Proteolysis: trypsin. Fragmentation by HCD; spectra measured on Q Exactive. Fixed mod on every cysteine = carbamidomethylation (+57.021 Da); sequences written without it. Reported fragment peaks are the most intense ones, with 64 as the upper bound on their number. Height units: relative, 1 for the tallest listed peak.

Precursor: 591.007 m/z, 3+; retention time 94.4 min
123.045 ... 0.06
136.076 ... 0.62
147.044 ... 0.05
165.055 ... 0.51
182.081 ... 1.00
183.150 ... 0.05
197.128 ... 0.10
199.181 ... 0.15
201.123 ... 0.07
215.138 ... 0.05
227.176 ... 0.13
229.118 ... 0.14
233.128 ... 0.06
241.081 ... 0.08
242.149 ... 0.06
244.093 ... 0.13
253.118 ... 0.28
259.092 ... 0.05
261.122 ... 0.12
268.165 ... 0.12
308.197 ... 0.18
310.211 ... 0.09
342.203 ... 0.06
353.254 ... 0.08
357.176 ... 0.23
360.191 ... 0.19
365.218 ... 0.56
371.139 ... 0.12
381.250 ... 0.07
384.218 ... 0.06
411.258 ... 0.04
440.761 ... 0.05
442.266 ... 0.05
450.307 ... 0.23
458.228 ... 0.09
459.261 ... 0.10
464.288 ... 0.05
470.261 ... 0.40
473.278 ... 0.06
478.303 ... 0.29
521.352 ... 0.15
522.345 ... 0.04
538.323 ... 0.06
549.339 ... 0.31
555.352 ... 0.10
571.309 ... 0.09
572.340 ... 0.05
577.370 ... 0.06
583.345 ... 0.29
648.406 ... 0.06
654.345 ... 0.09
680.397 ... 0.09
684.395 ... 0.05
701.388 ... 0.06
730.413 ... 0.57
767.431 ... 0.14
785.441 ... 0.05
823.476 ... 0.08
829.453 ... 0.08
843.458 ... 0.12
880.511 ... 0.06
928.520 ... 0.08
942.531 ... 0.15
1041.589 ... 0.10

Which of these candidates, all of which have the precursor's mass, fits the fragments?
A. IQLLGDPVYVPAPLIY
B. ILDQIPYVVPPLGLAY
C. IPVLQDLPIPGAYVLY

B, sequence ILDQIPYVVPPLGLAY.

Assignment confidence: 0.99
Fragment assignments: 136.076 Imm-Y, 182.081 y1, 197.128 internal-VP, 199.181 a2, 201.123 internal-LD-CO, 227.176 b2, 229.118 internal-LD, 233.128 internal-PY-CO, 242.149 internal-QI, 244.093 internal-DQ, 253.118 y2, 261.122 internal-PY, 268.165 internal-PLG, 308.197 internal-PPL, 342.203 b3, 357.176 internal-LDQ, 360.191 internal-PYV, 365.218 internal-PPLG, 381.250 internal-PLGL, 442.266 a4, 459.261 internal-PYVV, 470.261 b4, 473.278 internal-IPYV, 478.303 internal-PPLGL, 549.339 internal-PPLGLA, 555.352 a5, 583.345 b5, 680.397 b6, 730.413 y7, 843.458 b7, 942.531 b8, 1041.589 b9